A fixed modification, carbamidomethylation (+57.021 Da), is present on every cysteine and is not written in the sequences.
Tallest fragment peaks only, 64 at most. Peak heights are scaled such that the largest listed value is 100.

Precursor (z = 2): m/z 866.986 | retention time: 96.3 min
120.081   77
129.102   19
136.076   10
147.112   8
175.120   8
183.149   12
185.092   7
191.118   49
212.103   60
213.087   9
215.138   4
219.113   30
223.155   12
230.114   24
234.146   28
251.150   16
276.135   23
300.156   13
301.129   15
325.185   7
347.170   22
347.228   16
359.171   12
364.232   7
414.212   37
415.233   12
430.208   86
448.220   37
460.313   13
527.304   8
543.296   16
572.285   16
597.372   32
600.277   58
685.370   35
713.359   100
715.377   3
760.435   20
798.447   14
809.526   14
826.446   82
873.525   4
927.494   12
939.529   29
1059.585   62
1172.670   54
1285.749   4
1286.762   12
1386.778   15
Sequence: AFQTILGEIYHIISK (0.99)
Modified residues: none | Monoisotopic mass: 1731.9560 Da | Source protein: Ras-related protein RABA2c (RABA2C, Q96283) | Residues: 165-179 | Species: Arabidopsis thaliana | Observed mass: 1731.957 Da | Order not fixed by the main ion series: A1-F2, G7-E8
Ion assignments: 120.081: immonium F; 129.102: y1-H2O; 136.076: immonium Y; 147.112: y1; 191.118: a2; 212.103: int. QT-H2O; 215.138: int. TI; 219.113: b2; 223.155: int. HI-CO; 230.114: int. QT; 234.146: y2; 251.150: int. HI; 276.135: int. FQ; 300.156: int. LGE; 301.129: int. YH; 347.170: b3; 347.228: y3; 364.232: int. HII; 414.212: int. IYH; 430.208: b4-H2O; 448.220: b4; 460.313: y4; 543.296: b5-H2O; 597.372: y5; 685.370: b12-NH3^2; 760.435: y6; 873.525: y7; 1059.585: y9; 1172.670: y10; 1285.749: y11

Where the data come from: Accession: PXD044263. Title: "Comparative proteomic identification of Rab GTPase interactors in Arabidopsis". Species of origin: Arabidopsis thaliana. The sample: strain: Col-0; material: roots; treatment: naphthyl acetic acid; dose: 5 µM; time: 3 days after treatment (17 days growth); medium: 0.3x Murashige and Skoog, 1% sucrose, liquid; extract: anti-GFP co-immunoprecipitation of crosslinked microsomes. Proteins were digested with trypsin. Data were collected on Q Exactive.